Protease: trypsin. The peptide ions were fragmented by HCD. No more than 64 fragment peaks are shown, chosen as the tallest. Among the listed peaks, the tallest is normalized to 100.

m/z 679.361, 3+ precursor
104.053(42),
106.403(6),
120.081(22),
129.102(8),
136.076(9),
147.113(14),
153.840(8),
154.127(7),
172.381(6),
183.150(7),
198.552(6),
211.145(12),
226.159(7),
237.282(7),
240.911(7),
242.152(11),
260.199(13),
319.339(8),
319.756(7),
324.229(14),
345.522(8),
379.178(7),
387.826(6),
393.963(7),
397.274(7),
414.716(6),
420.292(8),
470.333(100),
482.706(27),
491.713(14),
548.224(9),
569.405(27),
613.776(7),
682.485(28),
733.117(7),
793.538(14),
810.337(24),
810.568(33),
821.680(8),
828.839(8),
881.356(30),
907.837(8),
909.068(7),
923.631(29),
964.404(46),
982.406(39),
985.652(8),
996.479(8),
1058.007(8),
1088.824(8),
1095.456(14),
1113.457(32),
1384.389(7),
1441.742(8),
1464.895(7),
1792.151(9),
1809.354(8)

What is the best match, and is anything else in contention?
[+42.0106]-HQAQGDMATMLQLVPLLK
Confidence: confident, 99%

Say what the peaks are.
147.113,y1
260.199,y2
470.333,y4
569.405,y5
682.485,y6
923.631,y8
379.178,b3
881.356,b8
982.406,b9
491.713,b9²⁺
1113.457,b10
613.776,b11²⁺
129.102,y1-H2O
964.404,b9-H2O
482.706,b9-H2O²⁺
1095.456,b10-H2O
548.224,b10-H2O²⁺
183.150,int. PL-CO
211.145,int. PL
242.152,int. LQ
324.229,int. PLL
104.053,imm. M

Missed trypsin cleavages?
None present.

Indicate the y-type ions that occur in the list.
y1, y2, y4, y5, y6 and y8.

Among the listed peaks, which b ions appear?
b3, b8, b9, b10 and b11.

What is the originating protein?
Cholesterol side-chain cleavage enzyme, mitochondrial (CYP11A1, P05108), residues 361 to 378.